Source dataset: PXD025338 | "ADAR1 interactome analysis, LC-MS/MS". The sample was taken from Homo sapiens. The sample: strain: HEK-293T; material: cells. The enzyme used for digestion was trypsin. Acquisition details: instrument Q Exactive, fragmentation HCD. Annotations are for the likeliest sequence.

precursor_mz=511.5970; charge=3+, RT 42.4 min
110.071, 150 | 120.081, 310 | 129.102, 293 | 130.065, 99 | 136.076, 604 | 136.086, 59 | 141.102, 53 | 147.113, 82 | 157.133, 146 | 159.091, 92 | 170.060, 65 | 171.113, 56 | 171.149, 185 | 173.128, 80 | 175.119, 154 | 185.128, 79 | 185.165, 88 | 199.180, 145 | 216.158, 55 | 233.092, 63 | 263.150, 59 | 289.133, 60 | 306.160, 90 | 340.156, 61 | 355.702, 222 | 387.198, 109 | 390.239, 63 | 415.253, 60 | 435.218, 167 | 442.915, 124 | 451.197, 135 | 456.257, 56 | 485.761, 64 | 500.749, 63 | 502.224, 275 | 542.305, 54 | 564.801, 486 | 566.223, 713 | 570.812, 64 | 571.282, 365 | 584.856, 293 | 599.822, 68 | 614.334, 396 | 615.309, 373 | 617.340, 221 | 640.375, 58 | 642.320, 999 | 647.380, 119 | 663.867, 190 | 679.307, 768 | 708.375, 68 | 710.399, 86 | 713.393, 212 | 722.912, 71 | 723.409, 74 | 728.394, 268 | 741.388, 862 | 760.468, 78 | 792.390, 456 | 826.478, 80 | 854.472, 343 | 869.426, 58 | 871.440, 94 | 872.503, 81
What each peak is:
m/z 642.320: b6
m/z 741.388: b7
m/z 679.307: y5
m/z 566.223: y4
m/z 792.390: y6
m/z 615.309: b11 2+
m/z 571.282: b5
m/z 854.472: b8
m/z 502.224: y4-CH4SO
m/z 728.394: y6-CH4SO
m/z 713.393: a7
m/z 175.119: y1
m/z 451.197: y3
m/z 387.198: y3-CH4SO
m/z 826.478: a8
m/z 340.156: y5 2+
m/z 456.257: b4
m/z 171.113: AV internal
Plausible peptides:
* ARDIN[Deamidated]AVLIDM[Oxidation]ER - 99%
Modifications: deamidation on N5 and oxidation on M11
Theoretical neutral mass: 1531.7664 Da
Error: +1.8 ppm
Matched intensity: 50%
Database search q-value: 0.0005
Protein: Double-stranded RNA-specific adenosine deaminase (ADAR, P55265)
Neutral mass: 1531.769 Da
Order not shown by the fragments: A1-I4